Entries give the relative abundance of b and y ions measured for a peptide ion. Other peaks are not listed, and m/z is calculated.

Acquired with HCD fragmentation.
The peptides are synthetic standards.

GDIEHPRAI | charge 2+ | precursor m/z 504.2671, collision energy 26
456.293,1.00 <y4+>
593.352,0.61 <y5+>
418.243,0.43 <y7++>
552.241,0.40 <b5+>
722.394,0.35 <y6+>
297.180,0.29 <y5++>
361.701,0.17 <y6++>
286.140,0.16 <b3+>
415.182,0.09 <b4+>
475.756,0.06 <y8++>
438.720,0.06 <b8++>
403.201,0.06 <b7++>
835.478,0.04 <y7+>
359.240,0.04 <y3+>
173.056,0.03 <b2+>

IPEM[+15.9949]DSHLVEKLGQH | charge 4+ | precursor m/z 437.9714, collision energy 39
156.077,1.00 <y1+>
341.157,0.29 <y3+>
454.241,0.19 <y4+>
582.336,0.09 <y5+>
711.378,0.09 <y6+>
810.447,0.09 <y7+>
413.674,0.07 <b7++>
923.531,0.04 <y8+>
574.315,0.03 <y10++>
284.135,0.03 <y2+>
530.799,0.03 <y9++>
826.340,0.02 <b7+>
383.212,0.02 <y10+++>
462.269,0.02 <y8++>
405.727,0.02 <y7++>
211.144,0.02 <b2+>
227.624,0.02 <y4++>
631.828,0.01 <y11++>
291.672,0.01 <y5++>
354.201,0.01 <y9+++>
356.193,0.01 <y6++>

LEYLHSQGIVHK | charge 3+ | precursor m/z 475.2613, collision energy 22
591.325,1.00 <y10++>
655.846,0.41 <y11++>
656.340,0.32 <b5+>
243.134,0.32 <b2+>
453.251,0.10 <y8++>
509.793,0.09 <y9++>
147.113,0.03 <y1+>
553.346,0.02 <y5+>
406.197,0.02 <b3+>
768.436,0.02 <y7+>
639.336,0.02 <b11++>
384.722,0.02 <y7++>
436.219,0.02 <b7++>
383.240,0.02 <y3+>
284.172,0.01 <y2+>
328.674,0.01 <b5++>
905.495,0.01 <y8+>
928.452,0.01 <b8+>
570.806,0.01 <b10++>

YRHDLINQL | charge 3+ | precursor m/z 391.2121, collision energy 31
572.258,1.00 <b4+>
685.342,0.88 <b5+>
286.632,0.74 <b4++>
343.174,0.45 <b5++>
132.102,0.16 <y1+>
798.426,0.15 <b6+>
457.231,0.14 <b3+>
456.738,0.12 <b7++>
320.172,0.10 <b2+>
399.716,0.07 <b6++>
912.469,0.06 <b7+>
229.119,0.05 <b3++>

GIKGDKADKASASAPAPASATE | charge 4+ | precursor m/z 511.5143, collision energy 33
734.891,1.00 <b16++>
148.060,0.91 <y1+>
650.846,0.75 <b14++>
249.108,0.54 <y2+>
615.328,0.18 <b13++>
466.584,0.16 <b15+++>
490.263,0.15 <b16+++>
575.267,0.13 <y6+>
699.373,0.11 <b15++>
571.812,0.11 <b12++>
522.614,0.10 <b17+++>
471.256,0.09 <b5+>
818.936,0.08 <b18++>
785.415,0.07 <b8+>
457.259,0.06 <b9++>
434.233,0.06 <b14+++>
492.777,0.06 <b10++>
1300.686,0.05 <b14+>
171.113,0.05 <b2+>
536.293,0.05 <b11++>
599.351,0.04 <b6+>
844.410,0.03 <y18++>
356.229,0.03 <b4+>
1142.616,0.03 <b12+>
743.357,0.03 <y8+>
783.418,0.02 <b17++>
546.293,0.02 <b18+++>
862.452,0.02 <b19++>
670.388,0.02 <b7+>
1071.579,0.02 <b11+>
299.208,0.02 <b3+>
410.554,0.02 <b13+++>
300.179,0.01 <b6++>
335.698,0.01 <b7++>
320.145,0.01 <y3+>

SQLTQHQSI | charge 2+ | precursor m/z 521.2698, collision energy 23
216.098,1.00 <b2+>
826.442,0.91 <y7+>
713.358,0.53 <y6+>
329.182,0.25 <b3+>
455.723,0.22 <b8++>
484.251,0.12 <y4+>
695.347,0.11 <b6+>
612.310,0.10 <y5+>
219.134,0.10 <y2+>
823.406,0.09 <b7+>
910.438,0.06 <b8+>
412.206,0.06 <b7++>
430.230,0.06 <b4+>
132.102,0.04 <y1+>
413.725,0.04 <y7++>
477.754,0.04 <y8++>
347.193,0.03 <y3+>
558.288,0.01 <b5+>
357.182,0.01 <y6++>

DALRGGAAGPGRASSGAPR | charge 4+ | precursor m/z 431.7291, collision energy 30
513.278,1.00 <b5+>
513.282,1.00 <y17+++>
506.768,0.80 <y11++>
478.257,0.76 <y10++>
641.337,0.33 <b7+>
319.174,0.32 <y10+++>
542.286,0.23 <y12++>
429.731,0.22 <y9++>
475.587,0.12 <y16+++>
570.299,0.11 <b6+>
536.961,0.11 <y18+++>
187.071,0.10 <b2+>
400.230,0.09 <y4+>
272.172,0.07 <y2+>
769.395,0.07 <b9+>
712.374,0.06 <b8+>
634.826,0.05 <y15++>
487.262,0.05 <y5+>
338.181,0.05 <y11+++>
645.331,0.05 <y7+>
540.289,0.04 <b12++>
321.172,0.04 <b7++>
577.805,0.03 <y13++>
456.257,0.03 <b4+>
175.119,0.03 <y1+>
442.229,0.03 <b15+++>
574.294,0.02 <y6+>
356.690,0.02 <b8++>
385.539,0.02 <y13+++>

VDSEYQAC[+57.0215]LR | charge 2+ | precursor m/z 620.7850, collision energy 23
810.393,1.00 <y6+>
647.329,0.80 <y5+>
1026.467,0.72 <y8+>
519.271,0.67 <y4+>
513.737,0.53 <y8++>
215.103,0.49 <b2+>
448.234,0.34 <y3+>
1141.494,0.27 <y9+>
939.435,0.23 <y7+>
431.177,0.22 <b4+>
302.135,0.17 <b3+>
594.241,0.16 <b5+>
175.119,0.15 <y1+>
722.299,0.14 <b6+>
288.203,0.13 <y2+>
793.336,0.12 <b7+>
405.700,0.11 <y6++>
571.251,0.10 <y9++>
1066.451,0.05 <b9+>
470.221,0.03 <y7++>
953.367,0.03 <b8+>

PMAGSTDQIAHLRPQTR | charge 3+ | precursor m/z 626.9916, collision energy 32
825.937,1.00 <y15++>
891.457,0.42 <y16++>
790.419,0.31 <y14++>
610.355,0.16 <y10++>
229.101,0.16 <b2+>
761.908,0.07 <y13++>
718.392,0.06 <y12++>
300.138,0.06 <b3+>
667.868,0.04 <y11++>
501.278,0.02 <y4+>
175.119,0.02 <y1+>
489.783,0.01 <y8++>
546.325,0.01 <y9++>
357.159,0.01 <b4+>

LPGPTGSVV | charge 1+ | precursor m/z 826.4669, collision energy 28
713.383,1.00 <y8+>
616.330,0.42 <y7+>
709.388,0.41 <b8+>
559.309,0.26 <y6+>
610.320,0.17 <b7+>
523.287,0.09 <b6+>
466.266,0.08 <b5+>
211.144,0.07 <b2+>
365.218,0.02 <b4+>
268.166,0.02 <b3+>
217.155,0.01 <y2+>
462.256,0.01 <y5+>

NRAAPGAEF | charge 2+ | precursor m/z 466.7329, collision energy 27
767.379,1.00 <b8+>
638.337,0.88 <b7+>
166.086,0.71 <y1+>
413.226,0.47 <b4+>
567.300,0.28 <b6+>
319.672,0.24 <b7++>
520.240,0.21 <y5+>
384.193,0.09 <b8++>
295.129,0.06 <y2+>
284.154,0.03 <b6++>
342.188,0.02 <b3+>
271.151,0.02 <b2+>
510.278,0.01 <b5+>
366.166,0.01 <y3+>
255.643,0.01 <b5++>
591.277,0.01 <y6+>
423.187,0.01 <y4+>
207.116,0.01 <b4++>

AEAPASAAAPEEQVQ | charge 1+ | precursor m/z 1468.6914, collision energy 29
729.341,1.00 <y6+>
740.357,0.30 <b9+>
800.378,0.25 <y7+>
669.320,0.20 <b8+>
1197.575,0.12 <y12+>
598.283,0.08 <b7+>
1322.622,0.06 <b14+>
1223.554,0.05 <b13+>
871.416,0.05 <y8+>
527.246,0.04 <b6+>
1268.612,0.04 <y13+>
374.203,0.04 <y3+>
1095.495,0.03 <b12+>
503.246,0.03 <y4+>
246.145,0.02 <y2+>
147.076,0.02 <y1+>
440.214,0.02 <b5+>
1029.485,0.02 <y10+>
966.453,0.02 <b11+>
272.124,0.02 <b3+>
942.453,0.02 <y9+>
369.177,0.01 <b4+>
837.410,0.01 <b10+>
201.087,0.01 <b2+>
632.289,0.01 <y5+>